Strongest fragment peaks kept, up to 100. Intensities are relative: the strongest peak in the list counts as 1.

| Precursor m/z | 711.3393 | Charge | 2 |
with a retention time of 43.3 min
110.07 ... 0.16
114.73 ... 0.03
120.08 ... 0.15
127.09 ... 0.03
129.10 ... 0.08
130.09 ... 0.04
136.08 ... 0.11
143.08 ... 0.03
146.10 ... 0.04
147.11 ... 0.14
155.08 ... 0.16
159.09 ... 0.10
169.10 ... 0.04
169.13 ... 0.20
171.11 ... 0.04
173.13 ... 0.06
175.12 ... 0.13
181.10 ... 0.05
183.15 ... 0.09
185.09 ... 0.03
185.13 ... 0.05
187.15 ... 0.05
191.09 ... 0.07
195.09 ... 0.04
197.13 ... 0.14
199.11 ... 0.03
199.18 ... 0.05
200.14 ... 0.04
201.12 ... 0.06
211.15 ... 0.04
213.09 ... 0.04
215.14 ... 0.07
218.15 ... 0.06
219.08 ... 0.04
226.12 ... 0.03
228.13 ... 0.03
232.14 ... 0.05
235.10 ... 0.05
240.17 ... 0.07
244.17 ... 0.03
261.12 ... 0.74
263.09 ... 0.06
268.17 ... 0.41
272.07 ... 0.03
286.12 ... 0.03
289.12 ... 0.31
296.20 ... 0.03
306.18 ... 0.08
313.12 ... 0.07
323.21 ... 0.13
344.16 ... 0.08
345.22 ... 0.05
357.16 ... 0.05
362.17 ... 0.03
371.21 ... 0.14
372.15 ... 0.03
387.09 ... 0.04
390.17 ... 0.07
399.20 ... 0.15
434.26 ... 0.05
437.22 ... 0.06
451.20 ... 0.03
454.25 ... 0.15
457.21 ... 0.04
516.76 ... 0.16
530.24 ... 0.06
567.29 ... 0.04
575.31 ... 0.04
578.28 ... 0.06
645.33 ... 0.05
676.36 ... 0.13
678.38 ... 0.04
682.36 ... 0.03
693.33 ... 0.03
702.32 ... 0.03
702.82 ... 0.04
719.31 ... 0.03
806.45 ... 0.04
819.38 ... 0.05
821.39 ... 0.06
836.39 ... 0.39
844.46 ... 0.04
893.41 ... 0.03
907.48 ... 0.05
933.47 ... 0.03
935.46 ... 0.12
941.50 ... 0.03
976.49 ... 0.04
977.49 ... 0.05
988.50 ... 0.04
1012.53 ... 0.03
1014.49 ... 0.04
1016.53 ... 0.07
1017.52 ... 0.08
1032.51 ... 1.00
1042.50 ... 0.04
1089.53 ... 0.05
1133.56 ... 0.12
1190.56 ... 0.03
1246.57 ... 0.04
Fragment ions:
m/z 175.12: y1
m/z 232.14: y2
m/z 345.22: y3
m/z 575.31: y5
m/z 676.36: y6
m/z 836.39: y7
m/z 935.46: y8
m/z 1032.51: y9
m/z 516.76: y9++
m/z 1133.56: y10
m/z 567.29: y10++
m/z 289.12: b2
m/z 390.17: b3
m/z 1014.49: y9-H2O
m/z 372.15: b3-H2O
m/z 261.12: a2
m/z 362.17: a3
m/z 702.32: precursor-H2O++
m/z 702.82: precursor-NH3++
m/z 169.13: internal PV-CO
m/z 171.11: internal LG
m/z 181.10: internal TP-H2O
m/z 197.13: internal PV
m/z 199.11: internal TP
m/z 357.16: internal PVC[Carbamidomethyl]
m/z 120.08: imm(F)
Proposed sequence: [Delta:H(2)C(2)]-DFTPVC[Carbamidomethyl]TTELGR
Confidence: 75%
Lower-ranked matches: n/a
Measured neutral mass: 1420.664 Da

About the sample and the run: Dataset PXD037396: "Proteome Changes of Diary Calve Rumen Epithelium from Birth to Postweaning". organism=Bos taurus. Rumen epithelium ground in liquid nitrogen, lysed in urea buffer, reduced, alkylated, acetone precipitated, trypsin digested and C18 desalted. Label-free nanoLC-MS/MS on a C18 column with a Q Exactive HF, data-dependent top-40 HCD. Conditions of this sample: strain: Holstein; material: rumen epithelium. The peptides come from proteins digested with trypsin. The instrument in this experiment was Q Exactive HF; ions were fragmented by HCD.